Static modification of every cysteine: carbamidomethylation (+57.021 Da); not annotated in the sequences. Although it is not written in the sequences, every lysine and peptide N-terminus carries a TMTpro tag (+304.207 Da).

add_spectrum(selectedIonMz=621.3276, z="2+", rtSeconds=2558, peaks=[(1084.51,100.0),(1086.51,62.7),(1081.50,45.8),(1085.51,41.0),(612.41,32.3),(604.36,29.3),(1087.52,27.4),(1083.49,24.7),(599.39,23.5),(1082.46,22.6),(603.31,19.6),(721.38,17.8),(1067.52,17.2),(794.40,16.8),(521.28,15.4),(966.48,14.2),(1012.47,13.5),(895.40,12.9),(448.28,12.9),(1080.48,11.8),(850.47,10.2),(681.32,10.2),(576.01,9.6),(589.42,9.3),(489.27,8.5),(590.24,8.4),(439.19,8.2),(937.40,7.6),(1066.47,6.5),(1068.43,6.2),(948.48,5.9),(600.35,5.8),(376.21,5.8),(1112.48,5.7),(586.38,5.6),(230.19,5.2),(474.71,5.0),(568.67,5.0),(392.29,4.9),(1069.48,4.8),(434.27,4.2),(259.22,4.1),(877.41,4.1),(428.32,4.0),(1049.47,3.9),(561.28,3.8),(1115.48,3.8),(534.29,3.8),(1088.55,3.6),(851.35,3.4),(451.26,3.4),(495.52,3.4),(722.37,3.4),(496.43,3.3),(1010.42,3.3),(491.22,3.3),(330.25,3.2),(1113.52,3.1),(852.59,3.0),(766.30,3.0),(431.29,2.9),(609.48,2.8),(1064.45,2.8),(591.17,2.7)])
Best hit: SECITATR
Certainty: confident
Modified residues: only the fixed ones; Formula: C44[13C]7H89N13[15N]2O18S; Mass error: +0.0 ppm; Cleavages seen: 7 of 7; Taxon: Homo sapiens; Observed mass: 1240.641 Da
Annotated peaks: 448.28 = y4, 561.28 = y5, 721.38 = y6, 850.47 = y7, 392.29 = b1, 521.28 = b2, 681.32 = b3, 794.40 = b4, 895.40 = b5, 966.48 = b6, 1067.52 = b7, 259.22 = y2-NH3, 330.25 = y3-NH3, 431.29 = y4-NH3, 877.41 = b5-H2O, 948.48 = b6-H2O, 1049.47 = b7-H2O, 612.41 = precursor-H2O++, 722.37 = y6 isotope, 851.35 = y7 isotope, 1068.43 = b7 isotope

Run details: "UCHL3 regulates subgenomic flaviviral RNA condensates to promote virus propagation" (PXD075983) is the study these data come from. The sample under study is from Homo sapiens. The sample: strain: HEK293; material: streptavidin pulldown of cell lysate; extract: biotinylated proteins (BASU proximity labelling, streptavidin enrichment); mixed conditions: ZIKV sfRNA-BoxB or control RNA motif, Zika virus or mock infection. The peptides result from digestion with trypsin. Setup: Q Exactive HF, CID. Fragment masses are of low resolution, good to about 0.5 m/z.